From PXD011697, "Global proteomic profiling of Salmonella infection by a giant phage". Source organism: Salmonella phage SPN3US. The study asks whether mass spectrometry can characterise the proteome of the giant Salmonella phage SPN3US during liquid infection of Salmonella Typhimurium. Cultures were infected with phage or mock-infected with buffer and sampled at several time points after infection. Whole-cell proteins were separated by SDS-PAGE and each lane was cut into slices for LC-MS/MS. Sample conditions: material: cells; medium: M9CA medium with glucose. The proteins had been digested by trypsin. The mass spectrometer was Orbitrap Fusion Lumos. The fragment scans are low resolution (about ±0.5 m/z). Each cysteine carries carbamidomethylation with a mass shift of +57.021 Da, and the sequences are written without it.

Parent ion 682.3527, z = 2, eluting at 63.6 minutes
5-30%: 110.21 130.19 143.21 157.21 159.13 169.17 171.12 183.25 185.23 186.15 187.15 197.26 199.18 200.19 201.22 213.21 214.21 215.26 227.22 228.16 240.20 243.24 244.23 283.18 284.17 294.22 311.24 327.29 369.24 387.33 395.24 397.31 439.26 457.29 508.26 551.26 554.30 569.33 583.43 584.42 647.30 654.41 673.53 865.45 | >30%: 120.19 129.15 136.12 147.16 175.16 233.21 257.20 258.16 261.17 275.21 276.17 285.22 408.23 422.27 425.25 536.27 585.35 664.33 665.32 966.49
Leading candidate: VANLTAFTHDFK
Match probability: 0.99
Lower-ranked matches: none
PTMs: none; Calculated monoisotopic mass: 1362.6932 Da; Error: -1.7 ppm; Bond coverage: 7 of 11; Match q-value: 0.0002; Residues the ladder does not order: V1-A2, A6-F7, T8-D10
Peaks accounted for:
- 110.21: immonium H
- 120.19: immonium F
- 129.15: y1-H2O
- 143.21: a2
- 147.16: y1
- 171.12: b2
- 257.20: a3
- 285.22: b3
- 294.22: y2
- 647.30: y5
- 673.53: precursor-H2O++
- 865.45: y7
- 966.49: y8